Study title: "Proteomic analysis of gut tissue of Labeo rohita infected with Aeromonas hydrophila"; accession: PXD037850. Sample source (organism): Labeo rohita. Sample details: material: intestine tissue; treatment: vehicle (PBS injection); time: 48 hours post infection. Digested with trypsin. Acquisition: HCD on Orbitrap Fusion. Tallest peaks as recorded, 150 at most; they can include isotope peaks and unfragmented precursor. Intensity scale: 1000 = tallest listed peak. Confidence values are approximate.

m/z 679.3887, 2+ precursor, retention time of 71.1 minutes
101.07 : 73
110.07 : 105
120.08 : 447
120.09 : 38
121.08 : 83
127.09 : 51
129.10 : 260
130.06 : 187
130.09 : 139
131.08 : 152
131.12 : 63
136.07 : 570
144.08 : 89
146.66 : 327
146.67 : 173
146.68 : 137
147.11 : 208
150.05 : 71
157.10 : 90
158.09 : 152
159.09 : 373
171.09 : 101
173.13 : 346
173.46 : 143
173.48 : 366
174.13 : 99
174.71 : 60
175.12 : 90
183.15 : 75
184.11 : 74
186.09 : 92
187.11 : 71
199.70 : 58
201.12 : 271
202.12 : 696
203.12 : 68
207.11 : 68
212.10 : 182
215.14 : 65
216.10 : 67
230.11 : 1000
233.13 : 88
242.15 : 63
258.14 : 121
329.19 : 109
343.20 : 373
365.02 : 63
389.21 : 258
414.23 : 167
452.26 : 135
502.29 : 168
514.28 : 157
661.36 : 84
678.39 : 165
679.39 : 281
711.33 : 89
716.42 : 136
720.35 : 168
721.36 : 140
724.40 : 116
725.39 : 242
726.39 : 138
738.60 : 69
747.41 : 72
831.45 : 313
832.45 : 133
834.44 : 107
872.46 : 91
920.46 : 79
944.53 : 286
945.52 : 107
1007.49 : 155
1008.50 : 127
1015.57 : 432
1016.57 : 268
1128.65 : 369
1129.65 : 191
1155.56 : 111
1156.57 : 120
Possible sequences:
* (cam)-TAIAIDTIINQK	moderate
Observed mass: 1356.763 Da
Peak labels: 147.11 (y1); 389.21 (y3); 502.29 (y4); 716.42 (y6); 831.45 (y7); 944.53 (y8); 1015.57 (y9); 1128.65 (y10); 230.11 (b2); 343.20 (b3); 414.23 (b4); 129.10 (y1-H2O); 130.09 (y1-NH3); 258.14 (y2-NH3); 212.10 (b2-H2O); 131.08 (a1); 202.12 (a2); 679.39 (p++); 215.14 (int. TI); 101.07 (Imm-Q); 203.12 (a2 iso1); 832.45 (y7 iso1); 1016.57 (y9 iso1); 1129.65 (y10 iso1)